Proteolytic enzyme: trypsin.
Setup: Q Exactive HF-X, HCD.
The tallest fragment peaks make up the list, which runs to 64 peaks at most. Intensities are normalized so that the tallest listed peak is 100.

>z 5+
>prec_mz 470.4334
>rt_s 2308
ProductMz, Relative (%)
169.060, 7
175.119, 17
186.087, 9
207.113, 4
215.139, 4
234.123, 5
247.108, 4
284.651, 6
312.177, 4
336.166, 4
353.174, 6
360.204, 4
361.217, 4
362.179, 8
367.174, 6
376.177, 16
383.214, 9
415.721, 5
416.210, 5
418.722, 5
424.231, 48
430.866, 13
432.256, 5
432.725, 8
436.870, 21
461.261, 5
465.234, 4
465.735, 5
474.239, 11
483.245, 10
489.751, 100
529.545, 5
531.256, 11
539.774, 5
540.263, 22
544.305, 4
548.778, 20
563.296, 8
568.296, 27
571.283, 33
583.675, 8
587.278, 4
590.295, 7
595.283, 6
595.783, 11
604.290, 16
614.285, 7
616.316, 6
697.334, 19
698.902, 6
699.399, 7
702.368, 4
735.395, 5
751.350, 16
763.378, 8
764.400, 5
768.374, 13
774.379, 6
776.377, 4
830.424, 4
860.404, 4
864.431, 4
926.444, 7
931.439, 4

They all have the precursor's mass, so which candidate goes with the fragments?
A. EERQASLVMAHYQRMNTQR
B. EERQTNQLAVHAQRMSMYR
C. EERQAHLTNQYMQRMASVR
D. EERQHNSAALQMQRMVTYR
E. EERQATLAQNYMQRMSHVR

Candidate C.

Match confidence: high
Peak labels: 175.119 = y1 | 215.139 = internal LT | 360.204 = y6^2+ | 361.217 = y3 | 367.174 = b6-H2O^2+ | 376.177 = b6^2+ | 415.721 = y7-NH3^2+ | 416.210 = internal MQR | 424.231 = y7^2+ | 432.256 = y4 | 474.239 = b8-H2O^2+ | 483.245 = b8^2+ | 489.751 = y8^2+ | 531.256 = b9-H2O^2+ | 540.263 = b9^2+ | 563.296 = y5 | 571.283 = y9^2+ | 595.283 = b10-H2O^2+ | 595.783 = b10-NH3^2+ | 604.290 = b10^2+ | 614.285 = b5 | 702.368 = y6-NH3 | 751.350 = b6 | 830.424 = y7-NH3 | 864.431 = b7
Further peaks fit a co-eluting peptide: ANFGSRPFAYAEGQAHR (4+), giving 186.087 = b2 | 312.177 = y2 | 383.214 = y3 | 568.296 = y5 | 697.334 = y6 | 768.374 = y7 | 931.439 = y8